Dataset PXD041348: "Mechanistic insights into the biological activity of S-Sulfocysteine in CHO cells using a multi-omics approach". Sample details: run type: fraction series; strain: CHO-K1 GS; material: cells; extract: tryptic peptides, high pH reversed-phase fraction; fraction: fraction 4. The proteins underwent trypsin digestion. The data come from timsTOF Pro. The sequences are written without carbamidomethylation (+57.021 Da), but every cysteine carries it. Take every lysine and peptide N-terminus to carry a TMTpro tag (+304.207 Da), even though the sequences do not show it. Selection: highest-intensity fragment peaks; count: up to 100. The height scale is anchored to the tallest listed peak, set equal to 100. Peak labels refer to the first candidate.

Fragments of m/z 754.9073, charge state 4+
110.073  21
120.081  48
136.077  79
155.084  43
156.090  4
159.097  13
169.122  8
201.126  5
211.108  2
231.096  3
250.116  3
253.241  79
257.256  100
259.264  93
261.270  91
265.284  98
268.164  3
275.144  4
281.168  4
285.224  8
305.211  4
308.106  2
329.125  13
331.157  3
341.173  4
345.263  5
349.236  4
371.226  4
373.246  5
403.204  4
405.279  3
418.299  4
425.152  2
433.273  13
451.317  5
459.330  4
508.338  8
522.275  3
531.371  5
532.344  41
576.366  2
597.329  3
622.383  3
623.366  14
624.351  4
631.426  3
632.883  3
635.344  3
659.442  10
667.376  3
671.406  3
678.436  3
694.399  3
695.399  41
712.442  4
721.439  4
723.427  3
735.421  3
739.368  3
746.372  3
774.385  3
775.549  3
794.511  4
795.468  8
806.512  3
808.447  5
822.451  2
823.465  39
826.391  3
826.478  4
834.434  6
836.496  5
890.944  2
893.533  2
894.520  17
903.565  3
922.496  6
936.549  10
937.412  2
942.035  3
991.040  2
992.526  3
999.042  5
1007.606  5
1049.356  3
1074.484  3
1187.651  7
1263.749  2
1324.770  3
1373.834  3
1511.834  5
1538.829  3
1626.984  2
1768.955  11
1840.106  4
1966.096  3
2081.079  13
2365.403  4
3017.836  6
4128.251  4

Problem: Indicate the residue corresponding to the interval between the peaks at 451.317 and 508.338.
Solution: The gap equals 57.021 and corresponds to glycine (G), which has a residue mass of 57.021.

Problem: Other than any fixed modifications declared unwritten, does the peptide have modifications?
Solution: No.

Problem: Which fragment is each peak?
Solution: y_1 +K at 451.317; y_2 +G at 508.338; y_3 +D at 623.366; y_6 +ASI at 894.520; y_7 +I at 1007.606; y_15²⁺ at 992.526; y_16 +P at 2081.079; b_1 +Q at 433.273; b_2 +V at 532.344; b_3 +Y at 695.399; b_4 +Q at 823.465; b_5 +L at 936.549; a_1 at 405.279; a_4 at 795.468; int. LPG at 268.164; imm(H) at 110.073; imm(F) at 120.081; imm(Y) at 136.077

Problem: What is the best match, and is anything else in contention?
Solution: QVYQLPGLFCYAQHIASIDGK (prob. 99%)

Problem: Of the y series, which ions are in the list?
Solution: y1, y2, y3, y6, y7, y15 and y16.

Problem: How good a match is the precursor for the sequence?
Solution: Theoretical m/z 754.9107; mass error -4.5 ppm.